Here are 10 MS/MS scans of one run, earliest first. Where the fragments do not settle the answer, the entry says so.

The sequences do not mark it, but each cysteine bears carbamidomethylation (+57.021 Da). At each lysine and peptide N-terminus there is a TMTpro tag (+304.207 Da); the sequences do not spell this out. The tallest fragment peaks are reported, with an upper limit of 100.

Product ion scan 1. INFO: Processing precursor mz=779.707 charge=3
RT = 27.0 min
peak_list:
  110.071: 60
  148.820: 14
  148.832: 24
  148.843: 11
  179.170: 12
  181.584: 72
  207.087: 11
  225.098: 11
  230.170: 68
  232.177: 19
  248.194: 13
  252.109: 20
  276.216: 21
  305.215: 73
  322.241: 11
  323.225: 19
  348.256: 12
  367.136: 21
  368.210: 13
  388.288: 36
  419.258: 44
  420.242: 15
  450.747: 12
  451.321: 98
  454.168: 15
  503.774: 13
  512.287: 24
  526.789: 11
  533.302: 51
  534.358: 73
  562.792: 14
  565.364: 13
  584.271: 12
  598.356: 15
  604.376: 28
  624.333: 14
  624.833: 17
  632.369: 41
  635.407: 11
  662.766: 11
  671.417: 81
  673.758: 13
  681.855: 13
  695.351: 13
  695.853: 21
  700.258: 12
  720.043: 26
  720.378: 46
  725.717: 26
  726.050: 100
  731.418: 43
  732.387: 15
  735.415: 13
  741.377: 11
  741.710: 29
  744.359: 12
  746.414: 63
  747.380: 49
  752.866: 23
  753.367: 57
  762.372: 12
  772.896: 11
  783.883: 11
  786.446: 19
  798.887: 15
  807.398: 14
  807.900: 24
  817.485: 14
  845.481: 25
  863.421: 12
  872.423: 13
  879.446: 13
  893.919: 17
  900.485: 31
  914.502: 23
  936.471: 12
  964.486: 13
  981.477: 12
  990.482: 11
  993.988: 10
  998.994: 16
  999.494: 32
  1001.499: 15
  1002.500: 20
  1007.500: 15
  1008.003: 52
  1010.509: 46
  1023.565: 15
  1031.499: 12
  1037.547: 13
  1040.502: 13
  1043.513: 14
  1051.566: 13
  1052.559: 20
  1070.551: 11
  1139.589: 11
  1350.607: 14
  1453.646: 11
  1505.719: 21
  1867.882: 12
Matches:
1. NNVNVS[+79.9663]HSHNDHM[+15.9949]K | 90%
2. NNVNVSHS[+79.9663]HNDHM[+15.9949]K | 10%
Molecular formula: C81[13C]14H152N27[15N]4O33PS
Calculated mass: 2336.0978 Da
Bond coverage: 9 of 13
Protein match: Uncharacterized protein (PF3D7_1014900, Q8IJP6)
Protein positions: 1870-1883
Explained peaks (best match):
110.071: imm H
305.215: tag ion
367.136: internal-HND
368.210: y3++
419.258: b1
451.321: y1
454.168: internal-SHND
533.302: b2
534.358: y2-CH4SO
598.356: y2
604.376: a3
632.369: b3
671.417: y3-CH4SO
695.351: b10-H3PO4++
695.853: b10-H3PO4++ iso1
735.415: y3
746.414: b4
752.866: b11-H3PO4++
786.446: y4-CH4SO
817.485: a5
845.481: b5
900.485: y5-CH4SO
914.502: b6-H3PO4
964.486: y5
1037.547: y6-CH4SO
1051.566: b7-H3PO4

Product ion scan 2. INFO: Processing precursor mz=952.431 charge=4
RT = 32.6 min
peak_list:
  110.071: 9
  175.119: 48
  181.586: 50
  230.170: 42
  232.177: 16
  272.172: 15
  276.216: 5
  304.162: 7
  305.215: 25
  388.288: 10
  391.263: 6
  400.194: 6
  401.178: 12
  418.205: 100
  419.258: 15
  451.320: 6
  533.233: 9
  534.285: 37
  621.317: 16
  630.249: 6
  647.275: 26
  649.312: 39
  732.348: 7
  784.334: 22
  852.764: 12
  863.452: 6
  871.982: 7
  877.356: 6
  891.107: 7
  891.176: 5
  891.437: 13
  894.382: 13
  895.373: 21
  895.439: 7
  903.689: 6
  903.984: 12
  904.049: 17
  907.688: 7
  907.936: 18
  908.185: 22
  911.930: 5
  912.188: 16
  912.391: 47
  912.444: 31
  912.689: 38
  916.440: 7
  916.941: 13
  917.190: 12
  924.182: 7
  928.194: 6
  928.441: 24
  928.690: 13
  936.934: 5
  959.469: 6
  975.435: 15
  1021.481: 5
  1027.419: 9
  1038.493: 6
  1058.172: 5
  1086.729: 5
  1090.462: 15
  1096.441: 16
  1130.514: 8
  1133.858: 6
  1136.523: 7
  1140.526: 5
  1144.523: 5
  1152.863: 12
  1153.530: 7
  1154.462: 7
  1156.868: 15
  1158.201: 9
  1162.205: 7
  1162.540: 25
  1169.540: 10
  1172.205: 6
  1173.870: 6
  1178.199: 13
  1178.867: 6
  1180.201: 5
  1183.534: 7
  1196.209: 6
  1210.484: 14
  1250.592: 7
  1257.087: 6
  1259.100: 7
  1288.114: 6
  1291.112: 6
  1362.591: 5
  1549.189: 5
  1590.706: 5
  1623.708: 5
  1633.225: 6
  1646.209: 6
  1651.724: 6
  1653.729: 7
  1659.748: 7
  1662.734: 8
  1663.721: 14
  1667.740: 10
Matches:
1. NDDM[+15.9949]QDDKYETSKNS[+79.9663]DQHNDNER | 85%
2. NDDM[+15.9949]QDDKYETS[+79.9663]KNSDQHNDNER | 5%
Molecular formula: C132[13C]21H240N39[15N]6O63PS
Calculated mass: 3805.6945 Da
Bond coverage: 12 of 22
Protein match: AP2 domain transcription factor, putative (PF3D7_0613800, C6KSY0)
Protein positions: 870-892
Explained peaks (best match):
110.071: imm H
175.119: y1
304.162: y2
305.215: tag ion
391.263: a1
400.194: y3-H2O
401.178: y3-NH3
418.205: y3
419.258: b1
533.233: y4
534.285: b2
621.317: a3
630.249: y5-NH3
647.275: y5
649.312: b3
732.348: b4-CH4SO
784.334: y6
894.382: y7-H2O
895.373: y7-NH3
912.391: y7
975.435: b6-CH4SO
1027.419: y8
1090.462: b7-CH4SO
1096.441: y9-H3PO4
1130.514: b20+++
1154.462: b7
1210.484: y10-H3PO4

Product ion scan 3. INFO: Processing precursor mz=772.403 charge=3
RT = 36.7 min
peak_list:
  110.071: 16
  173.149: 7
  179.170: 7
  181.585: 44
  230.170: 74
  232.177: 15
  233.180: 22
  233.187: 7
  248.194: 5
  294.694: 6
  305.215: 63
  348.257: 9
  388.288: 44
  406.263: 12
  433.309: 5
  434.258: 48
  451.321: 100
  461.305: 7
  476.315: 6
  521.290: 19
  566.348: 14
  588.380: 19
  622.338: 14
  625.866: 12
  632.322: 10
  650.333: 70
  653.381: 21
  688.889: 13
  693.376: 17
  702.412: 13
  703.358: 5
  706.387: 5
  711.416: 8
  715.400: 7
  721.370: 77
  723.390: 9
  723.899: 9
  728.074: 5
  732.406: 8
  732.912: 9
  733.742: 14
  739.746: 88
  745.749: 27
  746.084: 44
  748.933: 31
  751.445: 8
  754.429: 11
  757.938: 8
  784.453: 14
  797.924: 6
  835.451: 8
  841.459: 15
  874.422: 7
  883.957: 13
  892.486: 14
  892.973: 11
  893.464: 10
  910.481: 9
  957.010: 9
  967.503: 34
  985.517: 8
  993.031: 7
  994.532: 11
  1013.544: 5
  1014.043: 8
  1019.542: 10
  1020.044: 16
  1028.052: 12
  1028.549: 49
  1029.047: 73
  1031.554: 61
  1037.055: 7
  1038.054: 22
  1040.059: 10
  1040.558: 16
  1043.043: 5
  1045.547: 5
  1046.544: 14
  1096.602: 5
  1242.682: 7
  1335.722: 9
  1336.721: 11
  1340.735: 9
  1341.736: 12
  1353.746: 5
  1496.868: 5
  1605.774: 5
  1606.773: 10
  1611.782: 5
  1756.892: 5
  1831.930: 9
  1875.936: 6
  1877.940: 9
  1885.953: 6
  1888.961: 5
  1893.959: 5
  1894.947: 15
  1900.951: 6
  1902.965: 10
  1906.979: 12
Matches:
1. ESEAPKGS[+79.9663]STSDK | 99%
Molecular formula: C76[13C]21H163N18[15N]6O37P
Calculated mass: 2314.1875 Da
Bond coverage: 10 of 12
Protein match: Ring-exported protein 1 (PF3D7_0935900, Q8I2G1)
Protein positions: 585-597
Explained peaks:
305.215: tag ion
406.263: a1
433.309: y1-H2O
434.258: b1
451.321: y1
521.290: b2
566.348: y2
622.338: a3
625.866: b6++
632.322: b3-H2O
650.333: b3
653.381: y3
688.889: b8-H3PO4++
693.376: a4
703.358: b4-H2O
721.370: b4
732.406: b9-H3PO4++
732.912: b9-H3PO4++ iso1
739.746: prec-H3PO4+++
748.933: y9-H3PO4++
754.429: y4
784.453: y10-H3PO4++
797.924: y9++
841.459: y5
883.957: b12-H3PO4++
892.486: y12-H3PO4++
910.481: y6-H3PO4
967.503: y7-H3PO4
1496.868: y9-H3PO4

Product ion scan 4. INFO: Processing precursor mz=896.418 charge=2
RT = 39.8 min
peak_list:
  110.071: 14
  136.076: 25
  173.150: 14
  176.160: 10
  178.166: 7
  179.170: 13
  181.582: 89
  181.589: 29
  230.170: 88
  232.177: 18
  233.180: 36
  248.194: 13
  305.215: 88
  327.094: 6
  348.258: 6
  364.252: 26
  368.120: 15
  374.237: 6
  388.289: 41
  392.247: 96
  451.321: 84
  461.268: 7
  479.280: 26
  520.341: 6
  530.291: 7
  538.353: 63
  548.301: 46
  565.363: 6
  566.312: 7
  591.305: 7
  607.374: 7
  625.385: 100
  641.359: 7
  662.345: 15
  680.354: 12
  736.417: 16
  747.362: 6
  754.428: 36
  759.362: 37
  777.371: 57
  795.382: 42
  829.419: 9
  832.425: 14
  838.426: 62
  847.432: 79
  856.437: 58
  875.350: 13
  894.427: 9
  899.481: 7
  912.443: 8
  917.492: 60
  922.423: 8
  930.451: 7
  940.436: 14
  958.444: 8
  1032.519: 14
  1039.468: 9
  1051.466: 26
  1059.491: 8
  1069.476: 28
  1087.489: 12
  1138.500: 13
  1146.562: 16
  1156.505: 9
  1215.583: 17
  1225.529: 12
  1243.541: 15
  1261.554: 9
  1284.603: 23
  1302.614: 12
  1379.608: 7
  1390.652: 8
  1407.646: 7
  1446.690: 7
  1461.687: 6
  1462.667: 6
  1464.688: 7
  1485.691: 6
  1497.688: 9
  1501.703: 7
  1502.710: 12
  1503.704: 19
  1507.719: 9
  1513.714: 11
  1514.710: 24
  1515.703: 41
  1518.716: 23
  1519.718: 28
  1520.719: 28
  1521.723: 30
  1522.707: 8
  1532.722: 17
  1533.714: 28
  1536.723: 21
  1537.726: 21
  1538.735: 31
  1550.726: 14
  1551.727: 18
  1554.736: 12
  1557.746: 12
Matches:
1. SSS[+79.9663]NDYESSK | 99%
Molecular formula: C59[13C]14H117N14[15N]4O31P
Calculated mass: 1790.8221 Da
Bond coverage: 9 of 9
Protein match: Exportin-T (PF3D7_1315900, A0A5K1K8Q1)
Protein positions: 383-392
Explained peaks:
136.076: imm Y
305.215: tag ion
364.252: a1
392.247: b1
451.321: y1
461.268: b2-H2O
479.280: b2
520.341: y2-H2O
538.353: y2
548.301: b3-H3PO4
607.374: y3-H2O
625.385: y3
662.345: b4-H3PO4
736.417: y4-H2O
754.428: y4
777.371: b5-H3PO4
847.432: prec-H3PO4++
875.350: b5
899.481: y5-H2O
917.492: y5
940.436: b6-H3PO4
1032.519: y6
1069.476: b7-H3PO4
1146.562: y7
1156.505: b8-H3PO4
1215.583: y8-H3PO4
1243.541: b9-H3PO4
1302.614: y9-H3PO4

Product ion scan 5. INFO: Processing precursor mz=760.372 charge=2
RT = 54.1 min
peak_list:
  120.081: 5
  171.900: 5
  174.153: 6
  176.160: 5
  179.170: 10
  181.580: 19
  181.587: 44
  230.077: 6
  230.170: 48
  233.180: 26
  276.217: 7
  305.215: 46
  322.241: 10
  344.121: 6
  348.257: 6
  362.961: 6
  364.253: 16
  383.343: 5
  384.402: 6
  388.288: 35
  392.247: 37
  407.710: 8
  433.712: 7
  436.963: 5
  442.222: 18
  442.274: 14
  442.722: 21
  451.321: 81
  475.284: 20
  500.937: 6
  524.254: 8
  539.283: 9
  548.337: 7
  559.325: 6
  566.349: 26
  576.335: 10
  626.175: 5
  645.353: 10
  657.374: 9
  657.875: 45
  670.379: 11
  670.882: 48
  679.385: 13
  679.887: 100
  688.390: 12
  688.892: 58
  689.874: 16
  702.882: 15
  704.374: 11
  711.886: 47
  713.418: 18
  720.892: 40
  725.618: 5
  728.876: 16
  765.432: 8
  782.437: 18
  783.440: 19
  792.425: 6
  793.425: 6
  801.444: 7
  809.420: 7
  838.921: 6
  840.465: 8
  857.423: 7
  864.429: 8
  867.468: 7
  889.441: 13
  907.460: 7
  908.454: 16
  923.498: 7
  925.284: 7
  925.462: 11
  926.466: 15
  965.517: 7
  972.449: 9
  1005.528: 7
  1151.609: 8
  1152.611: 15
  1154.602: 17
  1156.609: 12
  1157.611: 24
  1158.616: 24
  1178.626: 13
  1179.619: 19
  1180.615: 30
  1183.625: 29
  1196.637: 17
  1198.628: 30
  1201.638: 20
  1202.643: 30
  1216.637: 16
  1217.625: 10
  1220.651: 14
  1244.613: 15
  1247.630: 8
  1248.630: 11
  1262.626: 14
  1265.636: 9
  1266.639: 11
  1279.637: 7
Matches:
1. SM[+15.9949]TS[+79.9663]FDK | 85%
2. SM[+15.9949]T[+79.9663]SFDK | 5%
Molecular formula: C50[13C]14H105N10[15N]4O23PS
Calculated mass: 1518.7286 Da
Bond coverage: 5 of 6
Protein match: Ubiquitin carboxyl-terminal hydrolase 1, putative (PF3D7_0104300, Q8I296)
Protein positions: 1235-1241
Explained peaks (best match):
120.081: imm F
305.215: tag ion
364.253: a1
392.247: b1
451.321: y1
475.284: b2-CH4SO
539.283: b2
548.337: y2-H2O
566.349: y2
576.335: b3-CH4SO
713.418: y3
782.437: y4-H3PO4

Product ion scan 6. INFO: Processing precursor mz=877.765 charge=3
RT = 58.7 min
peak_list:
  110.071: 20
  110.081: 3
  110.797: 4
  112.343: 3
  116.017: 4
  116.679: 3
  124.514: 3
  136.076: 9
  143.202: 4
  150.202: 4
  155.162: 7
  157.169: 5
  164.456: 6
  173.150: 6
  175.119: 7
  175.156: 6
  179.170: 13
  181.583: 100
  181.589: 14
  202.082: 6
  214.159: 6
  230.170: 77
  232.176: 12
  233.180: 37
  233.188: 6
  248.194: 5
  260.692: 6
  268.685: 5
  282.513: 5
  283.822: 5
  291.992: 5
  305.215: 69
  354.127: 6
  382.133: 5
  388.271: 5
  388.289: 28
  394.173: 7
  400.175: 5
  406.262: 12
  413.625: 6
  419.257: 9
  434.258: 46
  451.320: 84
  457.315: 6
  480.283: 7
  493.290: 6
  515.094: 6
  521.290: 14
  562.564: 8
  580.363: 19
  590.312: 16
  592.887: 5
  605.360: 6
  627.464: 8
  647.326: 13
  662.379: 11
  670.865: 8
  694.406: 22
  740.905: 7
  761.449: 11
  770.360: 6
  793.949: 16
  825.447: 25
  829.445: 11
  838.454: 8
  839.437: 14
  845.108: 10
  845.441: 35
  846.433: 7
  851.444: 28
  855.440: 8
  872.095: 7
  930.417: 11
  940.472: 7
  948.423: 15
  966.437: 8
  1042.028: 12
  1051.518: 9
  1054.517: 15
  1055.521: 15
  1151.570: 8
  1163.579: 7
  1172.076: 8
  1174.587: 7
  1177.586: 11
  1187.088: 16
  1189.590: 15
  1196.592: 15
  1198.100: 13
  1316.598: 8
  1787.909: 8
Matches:
1. ESS[+79.9663]GGEDVKNDMNEK | 98%
Molecular formula: C87[13C]21H179N22[15N]6O42PS
Calculated mass: 2630.2717 Da
Bond coverage: 8 of 14
Protein match: Rab GTPase activator, putative (PF3D7_1467900, Q8IKF8)
Protein positions: 1169-1183
Explained peaks:
305.215: tag ion
406.262: a1
434.258: b1
451.320: y1
493.290: a2
521.290: b2
580.363: y2
590.312: b3-H3PO4
647.326: b4-H3PO4
662.379: internal-KND
694.406: y3
761.449: internal-DVKN
825.447: y4
845.108: prec-H3PO4+++
872.095: prec-NH3+++
940.472: y5
948.423: b7-H3PO4
1054.517: y6
1055.521: y6 iso1

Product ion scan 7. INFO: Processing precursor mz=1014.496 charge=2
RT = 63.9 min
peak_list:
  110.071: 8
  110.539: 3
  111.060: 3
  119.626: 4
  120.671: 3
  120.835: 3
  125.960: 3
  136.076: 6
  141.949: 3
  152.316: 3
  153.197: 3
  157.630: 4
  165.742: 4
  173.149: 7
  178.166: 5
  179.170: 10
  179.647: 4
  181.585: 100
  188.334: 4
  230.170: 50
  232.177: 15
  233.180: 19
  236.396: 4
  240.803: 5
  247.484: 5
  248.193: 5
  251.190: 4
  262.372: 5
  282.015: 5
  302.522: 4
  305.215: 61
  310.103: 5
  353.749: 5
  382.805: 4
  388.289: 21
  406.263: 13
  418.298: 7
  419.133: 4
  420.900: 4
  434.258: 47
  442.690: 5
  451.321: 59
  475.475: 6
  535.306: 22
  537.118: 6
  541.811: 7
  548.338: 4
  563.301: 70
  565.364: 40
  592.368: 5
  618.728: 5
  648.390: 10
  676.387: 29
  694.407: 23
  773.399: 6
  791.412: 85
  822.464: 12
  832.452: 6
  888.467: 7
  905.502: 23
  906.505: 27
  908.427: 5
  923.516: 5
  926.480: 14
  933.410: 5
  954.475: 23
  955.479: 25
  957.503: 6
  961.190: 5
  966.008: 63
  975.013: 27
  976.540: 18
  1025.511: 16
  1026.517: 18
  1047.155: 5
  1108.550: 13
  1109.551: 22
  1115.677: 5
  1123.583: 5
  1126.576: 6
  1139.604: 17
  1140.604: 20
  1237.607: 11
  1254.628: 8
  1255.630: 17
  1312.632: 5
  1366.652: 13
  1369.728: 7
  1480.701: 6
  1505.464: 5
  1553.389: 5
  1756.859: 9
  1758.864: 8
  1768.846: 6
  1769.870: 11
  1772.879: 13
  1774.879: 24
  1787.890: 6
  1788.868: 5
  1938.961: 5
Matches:
1. EEIDYAT[+79.9663]QENK | 99%
Molecular formula: C72[13C]14H137N16[15N]4O33P
Calculated mass: 2026.9746 Da
Bond coverage: 10 of 10
Protein match: Glideosome-associated protein 45 (GAP45, Q8I5I8)
Protein positions: 78-88
Explained peaks:
136.076: imm Y
305.215: tag ion
406.263: a1
434.258: b1
451.321: y1
535.306: a2
548.338: y2-NH3
563.301: b2
565.364: y2
648.390: a3
676.387: b3
694.407: y3
773.399: b4-H2O
791.412: b4
822.464: y4
905.502: y5-H3PO4
906.505: y5-H3PO4 iso1
926.480: a5
954.475: b5
955.479: b5 iso1
976.540: y6-H3PO4
1025.511: b6
1026.517: b6 iso1
1108.550: b7-H3PO4
1139.604: y7-H3PO4
1140.604: y7-H3PO4 iso1
1254.628: y8-H3PO4

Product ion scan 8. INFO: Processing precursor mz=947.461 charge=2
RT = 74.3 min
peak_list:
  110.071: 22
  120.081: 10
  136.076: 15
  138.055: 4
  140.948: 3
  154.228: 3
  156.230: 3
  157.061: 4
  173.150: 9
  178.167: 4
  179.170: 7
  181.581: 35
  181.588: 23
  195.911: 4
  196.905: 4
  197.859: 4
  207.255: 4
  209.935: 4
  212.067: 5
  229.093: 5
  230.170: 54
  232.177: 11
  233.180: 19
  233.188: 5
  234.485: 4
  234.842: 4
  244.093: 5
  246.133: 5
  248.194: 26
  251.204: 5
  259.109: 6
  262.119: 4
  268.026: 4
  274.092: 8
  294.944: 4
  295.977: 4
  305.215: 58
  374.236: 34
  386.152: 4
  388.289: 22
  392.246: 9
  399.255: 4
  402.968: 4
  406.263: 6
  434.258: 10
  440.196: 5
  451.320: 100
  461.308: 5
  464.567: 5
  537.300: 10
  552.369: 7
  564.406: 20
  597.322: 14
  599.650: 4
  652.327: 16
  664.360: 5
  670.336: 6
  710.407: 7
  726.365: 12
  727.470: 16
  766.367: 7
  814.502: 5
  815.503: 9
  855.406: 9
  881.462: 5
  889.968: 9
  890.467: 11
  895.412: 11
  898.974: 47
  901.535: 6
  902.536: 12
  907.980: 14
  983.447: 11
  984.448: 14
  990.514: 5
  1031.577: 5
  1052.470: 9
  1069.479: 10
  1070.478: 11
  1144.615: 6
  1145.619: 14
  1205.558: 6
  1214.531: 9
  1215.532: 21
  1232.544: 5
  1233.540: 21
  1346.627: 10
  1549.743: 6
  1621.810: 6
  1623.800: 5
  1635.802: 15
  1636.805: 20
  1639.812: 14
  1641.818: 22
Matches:
1. S[+79.9663]YDNESSYIK | 99%
Molecular formula: C68[13C]14H127N14[15N]4O30P
Calculated mass: 1892.9054 Da
Bond coverage: 6 of 9
Protein match: choline-phosphate cytidylyltransferase (PF3D7_1316600, Q8IEE9)
Protein positions: 432-441
Explained peaks:
136.076: imm Y
305.215: tag ion
451.320: y1
537.300: b2-H3PO4
564.406: y2
652.327: b3-H3PO4
727.470: y3
766.367: b4-H3PO4
814.502: y4
895.412: b5-H3PO4
901.535: y5
1069.479: b7-H3PO4
1070.478: b7-H3PO4 iso1
1144.615: y7
1232.544: b8-H3PO4

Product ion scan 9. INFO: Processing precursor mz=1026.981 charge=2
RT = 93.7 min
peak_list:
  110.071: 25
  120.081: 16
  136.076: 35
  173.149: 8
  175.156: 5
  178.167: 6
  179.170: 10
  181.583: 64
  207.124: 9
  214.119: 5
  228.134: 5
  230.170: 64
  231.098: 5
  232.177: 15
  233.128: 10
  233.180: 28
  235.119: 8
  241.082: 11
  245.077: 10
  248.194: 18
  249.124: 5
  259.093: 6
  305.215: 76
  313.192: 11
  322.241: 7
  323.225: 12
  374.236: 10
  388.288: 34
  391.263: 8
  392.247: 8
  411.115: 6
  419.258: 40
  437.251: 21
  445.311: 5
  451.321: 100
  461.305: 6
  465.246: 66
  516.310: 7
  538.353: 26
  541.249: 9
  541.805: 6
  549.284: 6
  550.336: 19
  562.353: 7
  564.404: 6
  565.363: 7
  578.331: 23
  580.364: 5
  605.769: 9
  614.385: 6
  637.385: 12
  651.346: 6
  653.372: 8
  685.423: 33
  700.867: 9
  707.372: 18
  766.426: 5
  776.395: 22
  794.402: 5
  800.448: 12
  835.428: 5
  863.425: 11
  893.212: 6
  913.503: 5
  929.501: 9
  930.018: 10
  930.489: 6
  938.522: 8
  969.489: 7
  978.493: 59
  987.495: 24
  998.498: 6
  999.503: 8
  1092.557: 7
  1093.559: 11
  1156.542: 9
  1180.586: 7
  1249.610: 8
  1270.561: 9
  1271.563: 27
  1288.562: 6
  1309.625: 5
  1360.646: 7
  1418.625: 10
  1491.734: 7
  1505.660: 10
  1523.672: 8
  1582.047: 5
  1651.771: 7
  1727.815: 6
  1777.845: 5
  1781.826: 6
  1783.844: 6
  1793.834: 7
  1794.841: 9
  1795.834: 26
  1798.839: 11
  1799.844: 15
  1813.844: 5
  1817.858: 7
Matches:
1. CIESS[+79.9663]YEDFSK | 80%
2. CIES[+79.9663]SYEDFSK | 20%
Protein match: Oxidation resistance protein 1 (PF3D7_0919800, Q8I2V5)
Protein positions: 834-844
Explained peaks (best match):
120.081: imm F
136.076: imm Y
305.215: tag ion
437.251: a1
451.321: y1
465.246: b1
538.353: y2
550.336: a2
578.331: b2
685.423: y3
707.372: b3
776.395: b4-H2O
794.402: b4
800.448: y4
863.425: b5-H3PO4
929.501: y5
1092.557: y6
1270.561: b8-H3PO4

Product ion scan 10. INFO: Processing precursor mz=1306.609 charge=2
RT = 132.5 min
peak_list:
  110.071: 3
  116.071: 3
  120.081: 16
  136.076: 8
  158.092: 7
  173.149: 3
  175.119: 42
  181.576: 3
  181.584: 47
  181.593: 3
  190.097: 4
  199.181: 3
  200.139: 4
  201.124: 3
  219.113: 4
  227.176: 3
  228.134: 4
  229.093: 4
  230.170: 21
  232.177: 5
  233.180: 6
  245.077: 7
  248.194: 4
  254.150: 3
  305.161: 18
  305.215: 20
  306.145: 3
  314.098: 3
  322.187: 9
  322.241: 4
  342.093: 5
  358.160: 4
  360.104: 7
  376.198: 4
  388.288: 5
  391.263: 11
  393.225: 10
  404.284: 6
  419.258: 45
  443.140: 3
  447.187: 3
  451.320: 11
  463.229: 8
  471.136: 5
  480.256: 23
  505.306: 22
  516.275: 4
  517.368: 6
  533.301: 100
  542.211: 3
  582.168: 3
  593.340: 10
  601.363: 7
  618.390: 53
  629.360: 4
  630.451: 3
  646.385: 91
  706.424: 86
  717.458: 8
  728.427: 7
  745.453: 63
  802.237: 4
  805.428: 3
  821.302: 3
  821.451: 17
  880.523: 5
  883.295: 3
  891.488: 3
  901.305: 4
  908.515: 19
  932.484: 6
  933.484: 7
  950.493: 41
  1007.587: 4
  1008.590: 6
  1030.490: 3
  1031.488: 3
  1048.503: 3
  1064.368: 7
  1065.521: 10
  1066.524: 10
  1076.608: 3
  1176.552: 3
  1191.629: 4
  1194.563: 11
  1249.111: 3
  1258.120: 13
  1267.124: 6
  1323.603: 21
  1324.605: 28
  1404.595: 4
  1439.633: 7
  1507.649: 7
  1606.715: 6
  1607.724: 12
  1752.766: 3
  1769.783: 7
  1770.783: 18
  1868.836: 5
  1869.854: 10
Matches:
1. NNIVYVS[+79.9663]DEEDEDLISAFR | 99%
Molecular formula: C104[13C]7H172N25[15N]2O43P
Calculated mass: 2611.2015 Da
Bond coverage: 17 of 18
Protein match: Phosphoinositide-binding protein, putative (PF3D7_0704400, Q8IC26)
Protein positions: 992-1010
Explained peaks:
120.081: imm F
136.076: imm Y
158.092: y1-NH3
175.119: y1
199.181: internal-LI-CO
200.139: internal-NI-CO
201.124: internal-IS
219.113: internal-AF
227.176: internal-LI
228.134: internal-NI
245.077: internal-DE
305.161: y2-NH3
305.215: tag ion
306.145: internal-SAF
322.187: y2
342.093: internal-DED-H2O
358.160: internal-EDL
360.104: internal-DED
376.198: y3-NH3
391.263: a1
393.225: y3
419.258: b1
463.229: y4-NH3
480.256: y4
505.306: a2
516.275: b2-NH3
533.301: b2
593.340: y5
618.390: a3
629.360: b3-NH3
646.385: b3
706.424: y6
717.458: a4
728.427: b4-NH3
745.453: b4
821.451: y7
880.523: a5
891.488: b5-NH3
908.515: b5
932.484: y8-H2O
950.493: y8
1007.587: b6
1048.503: y9-NH3
1065.521: y9
1066.524: y9 iso1
1076.608: b7-H3PO4
1176.552: y10-H2O
1191.629: b8-H3PO4
1194.563: y10
1323.603: y11
1324.605: y11 iso1
1507.649: y13-H3PO4
1606.715: y14-H3PO4
1607.724: y14-H3PO4 iso1
1769.783: y15-H3PO4

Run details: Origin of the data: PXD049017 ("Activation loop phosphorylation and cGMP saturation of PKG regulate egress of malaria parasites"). Organism of origin: Plasmodium falciparum 3D7. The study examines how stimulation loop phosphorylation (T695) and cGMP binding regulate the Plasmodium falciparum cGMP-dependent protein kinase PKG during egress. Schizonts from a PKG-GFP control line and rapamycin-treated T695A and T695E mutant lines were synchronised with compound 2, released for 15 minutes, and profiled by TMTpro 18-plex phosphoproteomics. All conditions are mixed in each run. Conditions of this sample: strain: 3D7; material: schizonts; treatment: compound 2 for 2 h then washout for 15 min; extract: phosphopeptides (SMOAC TiO2 and Fe-NTA), high pH reversed-phase fraction; tmt mix: PKG-GFP control, pkg T695A and pkg T695E lines (rapamycin treated), 3 biological x 2 technical replicates; fraction: 4. Peptides were generated by digestion with trypsin. The measurements used Orbitrap Eclipse as the mass spectrometer and HCD for fragmentation.